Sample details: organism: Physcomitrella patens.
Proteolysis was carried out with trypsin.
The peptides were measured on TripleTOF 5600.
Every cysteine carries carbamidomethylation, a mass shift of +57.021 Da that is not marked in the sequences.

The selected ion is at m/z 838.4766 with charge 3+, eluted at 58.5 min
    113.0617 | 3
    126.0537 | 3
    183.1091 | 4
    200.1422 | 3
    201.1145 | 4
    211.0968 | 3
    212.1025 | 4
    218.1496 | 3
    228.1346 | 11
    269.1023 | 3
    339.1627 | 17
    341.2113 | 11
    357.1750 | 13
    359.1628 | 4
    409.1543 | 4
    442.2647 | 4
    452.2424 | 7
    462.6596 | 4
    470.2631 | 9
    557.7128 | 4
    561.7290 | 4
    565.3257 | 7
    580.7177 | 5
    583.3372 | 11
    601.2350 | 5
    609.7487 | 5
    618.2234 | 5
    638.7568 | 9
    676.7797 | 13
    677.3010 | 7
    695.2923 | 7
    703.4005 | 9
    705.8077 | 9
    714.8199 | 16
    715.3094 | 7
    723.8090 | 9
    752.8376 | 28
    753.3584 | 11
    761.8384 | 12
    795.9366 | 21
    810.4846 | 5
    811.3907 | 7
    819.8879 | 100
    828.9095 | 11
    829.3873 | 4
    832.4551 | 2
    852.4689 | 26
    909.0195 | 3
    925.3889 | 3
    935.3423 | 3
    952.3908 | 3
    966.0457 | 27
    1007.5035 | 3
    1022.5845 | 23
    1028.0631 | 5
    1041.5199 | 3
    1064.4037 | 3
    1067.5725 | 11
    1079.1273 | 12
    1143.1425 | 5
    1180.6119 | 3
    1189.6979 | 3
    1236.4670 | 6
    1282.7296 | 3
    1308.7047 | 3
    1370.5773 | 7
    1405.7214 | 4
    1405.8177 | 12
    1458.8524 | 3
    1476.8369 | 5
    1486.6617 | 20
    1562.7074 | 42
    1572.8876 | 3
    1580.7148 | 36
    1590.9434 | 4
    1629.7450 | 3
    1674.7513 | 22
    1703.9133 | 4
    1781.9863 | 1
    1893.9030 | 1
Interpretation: EVQLINIINAPLQGFKIAEGFAK, 99%
Explained intensity: 29%; Backbone bonds with an ion: 11 of 22
Matched peaks:
m/z 218.15: y2
m/z 339.16: b3-H2O
m/z 357.18: b3
m/z 442.26: a4
m/z 452.24: b4-H2O
m/z 470.26: b4
m/z 565.33: b5-H2O
m/z 583.34: b5
m/z 703.40: y13^2
m/z 795.94: y15^2
m/z 810.48: b7
m/z 852.47: y16^2
m/z 909.02: y17^2
m/z 966.05: y18^2
m/z 1022.58: y19^2
m/z 1067.57: y10
m/z 1079.13: y20^2
m/z 1143.14: y21^2
m/z 1476.84: y14